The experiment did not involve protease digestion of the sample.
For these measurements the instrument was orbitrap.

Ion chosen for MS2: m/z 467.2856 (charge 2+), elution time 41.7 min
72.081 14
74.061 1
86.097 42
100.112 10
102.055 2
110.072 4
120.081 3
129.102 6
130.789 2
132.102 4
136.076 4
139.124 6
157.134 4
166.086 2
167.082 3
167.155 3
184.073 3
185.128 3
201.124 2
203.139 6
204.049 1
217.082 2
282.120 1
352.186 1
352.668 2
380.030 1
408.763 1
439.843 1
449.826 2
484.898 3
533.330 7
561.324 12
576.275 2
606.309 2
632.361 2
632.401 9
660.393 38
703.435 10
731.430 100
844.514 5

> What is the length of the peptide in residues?
Residues: 9.

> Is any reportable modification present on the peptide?
Negative.

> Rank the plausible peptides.
HRAPVVAIA (highly likely)

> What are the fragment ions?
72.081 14 immonium V
74.061 1 ?
86.097 42 immonium L/I
100.112 10 ?
102.055 2 ?
110.072 4 immonium H
120.081 3 ?
129.102 6 ?
130.789 2 ?
132.102 4 ?
136.076 4 ?
139.124 6 ?
157.134 4 ?
166.086 2 ?
167.082 3 ?
167.155 3 ?
184.073 3 ?
185.128 3 y2-H2O
201.124 2 ?
203.139 6 y2
204.049 1 ?
217.082 2 ?
282.120 1 ?
352.186 1 ?
352.668 2 ?
380.030 1 ?
408.763 1 ?
439.843 1 ?
449.826 2 ?
484.898 3 ?
533.330 7 a5
561.324 12 b5
576.275 2 ?
606.309 2 ?
632.361 2 ?
632.401 9 a6
660.393 38 b6
703.435 10 a7
731.430 100 b7
844.514 5 b8

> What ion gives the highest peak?
It is b7 at m/z 731.430: the first 7 residues (HRAPVVA), charge 1+.

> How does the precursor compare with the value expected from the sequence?
The mass error is +1.1 ppm, as the calculated m/z is 467.2851.

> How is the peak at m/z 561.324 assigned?
That peak, m/z 561.324, is b5: the first 5 residues (HRAPV), charge 1+.

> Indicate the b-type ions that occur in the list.
b5, b6, b7 and b8.